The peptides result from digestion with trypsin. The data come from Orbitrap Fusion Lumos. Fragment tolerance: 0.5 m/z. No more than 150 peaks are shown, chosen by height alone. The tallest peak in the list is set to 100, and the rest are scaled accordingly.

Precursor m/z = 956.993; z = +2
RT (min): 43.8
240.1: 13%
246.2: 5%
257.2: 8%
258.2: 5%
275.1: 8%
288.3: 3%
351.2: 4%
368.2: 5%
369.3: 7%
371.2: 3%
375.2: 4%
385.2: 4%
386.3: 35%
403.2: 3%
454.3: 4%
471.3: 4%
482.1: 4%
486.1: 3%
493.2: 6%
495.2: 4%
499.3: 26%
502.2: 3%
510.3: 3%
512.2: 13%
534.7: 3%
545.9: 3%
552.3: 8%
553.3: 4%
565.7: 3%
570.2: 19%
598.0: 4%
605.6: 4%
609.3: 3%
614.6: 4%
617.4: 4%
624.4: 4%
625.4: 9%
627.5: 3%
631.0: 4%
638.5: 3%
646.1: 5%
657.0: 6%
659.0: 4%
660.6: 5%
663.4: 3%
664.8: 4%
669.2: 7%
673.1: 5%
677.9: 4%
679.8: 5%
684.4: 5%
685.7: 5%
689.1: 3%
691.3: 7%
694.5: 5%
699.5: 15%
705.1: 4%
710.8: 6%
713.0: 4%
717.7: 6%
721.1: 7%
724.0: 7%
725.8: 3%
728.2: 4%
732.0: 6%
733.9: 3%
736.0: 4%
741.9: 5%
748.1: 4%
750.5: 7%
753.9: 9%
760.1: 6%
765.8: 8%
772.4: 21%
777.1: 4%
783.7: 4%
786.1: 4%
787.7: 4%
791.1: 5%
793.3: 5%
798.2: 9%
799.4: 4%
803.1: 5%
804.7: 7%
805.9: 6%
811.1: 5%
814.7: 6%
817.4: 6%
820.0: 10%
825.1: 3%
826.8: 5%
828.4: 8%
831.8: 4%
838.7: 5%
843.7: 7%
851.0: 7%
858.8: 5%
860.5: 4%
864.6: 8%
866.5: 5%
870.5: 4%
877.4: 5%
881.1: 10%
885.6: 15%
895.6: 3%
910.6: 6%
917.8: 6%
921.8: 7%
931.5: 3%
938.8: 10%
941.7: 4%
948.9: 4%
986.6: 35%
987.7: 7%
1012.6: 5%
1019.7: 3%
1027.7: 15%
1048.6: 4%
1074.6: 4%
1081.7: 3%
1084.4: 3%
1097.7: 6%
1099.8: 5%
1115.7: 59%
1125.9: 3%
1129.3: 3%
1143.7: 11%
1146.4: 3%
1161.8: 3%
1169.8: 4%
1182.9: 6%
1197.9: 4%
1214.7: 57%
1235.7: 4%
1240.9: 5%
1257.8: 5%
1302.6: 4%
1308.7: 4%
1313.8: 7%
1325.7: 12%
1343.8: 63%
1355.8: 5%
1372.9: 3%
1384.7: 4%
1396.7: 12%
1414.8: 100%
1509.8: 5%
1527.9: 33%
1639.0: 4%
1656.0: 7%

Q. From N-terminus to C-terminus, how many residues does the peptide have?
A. Peptide length = 16 residues.

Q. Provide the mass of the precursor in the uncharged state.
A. 1911.971 Da, found by subtracting 1.00728 from the m/z and multiplying the difference by 2.

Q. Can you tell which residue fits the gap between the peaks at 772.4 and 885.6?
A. The distance between the peaks is 113.2, which fits the residue mass of leucine or isoleucine (L/I), 113.1.

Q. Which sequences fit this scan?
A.
#1 (ac)-SQQLAEVETLFLHEAR | very high

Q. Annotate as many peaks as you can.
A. {"246.2": "y2 +AR", "375.2": "y3 +E", "512.2": "y4 +H", "625.4": "y5 +L", "772.4": "y6 +F", "885.6": "y7 +L", "986.6": "y8 +T", "1115.7": "y9 +E", "1214.7": "y10 +V", "1343.8": "y11 +E", "1414.8": "y12 +A", "1527.9": "y13 +L", "386.3": "b3 +(ac)-SQQ", "499.3": "b4 +L", "570.2": "b5 +A", "699.5": "b6 +E", "1097.7": "y9-H2O", "1325.7": "y11-H2O", "1396.7": "y12-H2O", "240.1": "b2-H2O", "368.2": "b3-H2O", "369.3": "b3-NH3", "552.3": "b5-H2O", "471.3": "a4", "987.7": "y8 13C"}

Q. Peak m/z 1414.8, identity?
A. The peak at m/z 1414.8 is y12: the last 12 residues (AEVETLFLHEAR), charge 1+.

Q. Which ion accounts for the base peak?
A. The m/z 1414.8 peak is y12, meaning the last 12 residues (AEVETLFLHEAR), charge 1+.

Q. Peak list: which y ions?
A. y2, y3, y4, y5, y6, y7, y8, y9, y10, y11, y12 and y13.